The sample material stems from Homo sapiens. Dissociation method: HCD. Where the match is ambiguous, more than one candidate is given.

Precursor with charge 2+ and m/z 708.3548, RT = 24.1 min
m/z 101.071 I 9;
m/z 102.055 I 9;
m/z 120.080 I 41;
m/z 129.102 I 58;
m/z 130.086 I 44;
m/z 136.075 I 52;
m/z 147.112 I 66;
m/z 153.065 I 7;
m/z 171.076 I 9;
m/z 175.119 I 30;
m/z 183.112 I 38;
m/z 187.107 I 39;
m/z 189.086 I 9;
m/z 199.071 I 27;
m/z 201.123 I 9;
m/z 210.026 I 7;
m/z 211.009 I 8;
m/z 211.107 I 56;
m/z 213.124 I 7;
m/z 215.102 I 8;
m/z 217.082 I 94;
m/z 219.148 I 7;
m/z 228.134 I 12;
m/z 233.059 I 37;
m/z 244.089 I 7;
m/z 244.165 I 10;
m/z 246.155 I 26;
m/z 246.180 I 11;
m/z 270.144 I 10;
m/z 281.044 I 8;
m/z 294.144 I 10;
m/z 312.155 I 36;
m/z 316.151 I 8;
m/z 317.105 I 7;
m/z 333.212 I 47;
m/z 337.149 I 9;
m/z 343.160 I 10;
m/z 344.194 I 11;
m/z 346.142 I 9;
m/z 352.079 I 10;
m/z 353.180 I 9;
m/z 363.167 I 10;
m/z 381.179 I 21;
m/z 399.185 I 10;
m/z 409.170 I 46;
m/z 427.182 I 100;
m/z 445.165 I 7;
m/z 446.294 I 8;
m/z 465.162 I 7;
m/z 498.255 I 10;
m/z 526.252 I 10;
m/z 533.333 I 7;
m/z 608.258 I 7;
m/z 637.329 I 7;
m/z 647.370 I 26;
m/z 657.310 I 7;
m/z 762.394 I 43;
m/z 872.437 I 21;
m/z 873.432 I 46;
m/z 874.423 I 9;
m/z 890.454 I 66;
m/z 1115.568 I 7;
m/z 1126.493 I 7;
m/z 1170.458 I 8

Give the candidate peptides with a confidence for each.
  [Gln->pyro-Glu]-QVTDVQDNSISVK (99%)

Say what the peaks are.
mz,ion
147.11,y1
246.18,y2
333.21,y3
446.29,y4
533.33,y5
647.37,y6
762.39,y7
890.45,y8
211.11,b2
312.16,b3
427.18,b4
526.25,b5
129.10,y1-18
130.09,y1-17
872.44,y8-18
873.43,y8-17
294.14,b3-18
409.17,b4-18
183.11,a2
399.19,a4
498.26,a5
187.11,SV internal
189.09,TD-28 internal
199.07,TD-18 internal
201.12,VT internal
215.10,DV internal
217.08,TD internal
228.13,VQ internal
316.15,VTD internal
343.16,DVQ internal
445.17,QDNS internal
101.07,Imm-Q

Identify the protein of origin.
Fibronectin (FN1, P02751), residues 1640 to 1652.

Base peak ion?
Assignment for m/z 427.182: b4, i.e. the first 4 residues (QVTD), charge 1+.

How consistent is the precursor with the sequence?
The m/z should be 708.3543 in theory, so the error is +0.7 ppm.

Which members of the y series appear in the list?
y1, y2, y3, y4, y5, y6, y7 and y8.